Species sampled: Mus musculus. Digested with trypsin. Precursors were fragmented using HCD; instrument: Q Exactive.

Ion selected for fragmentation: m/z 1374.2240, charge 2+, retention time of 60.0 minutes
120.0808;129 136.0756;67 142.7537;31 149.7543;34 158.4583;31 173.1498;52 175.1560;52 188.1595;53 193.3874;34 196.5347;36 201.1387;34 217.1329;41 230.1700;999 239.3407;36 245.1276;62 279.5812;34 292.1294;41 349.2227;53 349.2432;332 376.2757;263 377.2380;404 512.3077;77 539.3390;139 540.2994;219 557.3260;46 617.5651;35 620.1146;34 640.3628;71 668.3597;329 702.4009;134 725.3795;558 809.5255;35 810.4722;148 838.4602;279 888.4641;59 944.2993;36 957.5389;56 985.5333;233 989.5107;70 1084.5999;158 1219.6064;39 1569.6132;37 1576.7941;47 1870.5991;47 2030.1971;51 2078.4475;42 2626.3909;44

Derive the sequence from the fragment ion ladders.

Precursor m/z 1374.2240, charge 2+, neutral mass 2746.433 Da.

The y series is read from the C-terminus and starts from water plus a proton (19.018):
y1 376.2757: +357.2579 = K(+229.16)
y2 539.3390: +163.0633 = Y
y3 702.4009: +163.0619 = Y
y 888.4641: +186.0632 = maybe W, or A + D, or E + G; order not shown
y 989.5107: +101.0466 = T
y 1219.6064: +230.0957 = maybe E + T, or M + V; order not shown
y 1576.7941: +357.1877 = a gap, not read here
From the last y ion up to MH+: 1170.65 = a gap, not read here

Here is the b series, read from the N-terminus and starting from a proton (1.007):
b1 377.2380: +376.2307 = F with the terminal +229.16
b2 540.2994: +163.0614 = Y
b3 668.3597: +128.0603 = Q
b4 725.3795: +57.0198 = G
b5 838.4602: +113.0807 = L/I
b6 985.5333: +147.0731 = F
b7 1084.5999: +99.0666 = V

Between the cleavages of b 1084.5999 and y 1576.7941, by the precursor mass: 87.05 = S

Reading, N- to C-terminus: [TMT6plex]-FYQGLFVS<357.1877><230.0957>T<186.0632>YYK[TMT6plex] (unresolved stretches are given as masses). L is written for L/I.

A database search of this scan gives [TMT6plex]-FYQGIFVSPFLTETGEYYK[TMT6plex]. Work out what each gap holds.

357.1877: PFL, 357.205 by calculation
230.0957: TE, 230.090 by calculation
186.0632: GE, 186.064 by calculation
Calculated mass 2746.430 Da; observed 2746.433 Da.

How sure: 99%
Peak identities: 120.0808: imm. F; 136.0756: imm. Y; 217.1329: int PF-CO; 230.1700: tag ion; 245.1276: int PF; 292.1294: int YQ; 349.2432: a1; 376.2757: y1; 377.2380: b1; 512.3077: a2; 539.3390: y2; 540.2994: b2; 640.3628: a3; 668.3597: b3; 702.4009: y3; 725.3795: b4; 810.4722: a5; 838.4602: b5; 888.4641: y5; 957.5389: a6; 985.5333: b6; 989.5107: y6; 1084.5999: b7; 1219.6064: y8; 1576.7941: y11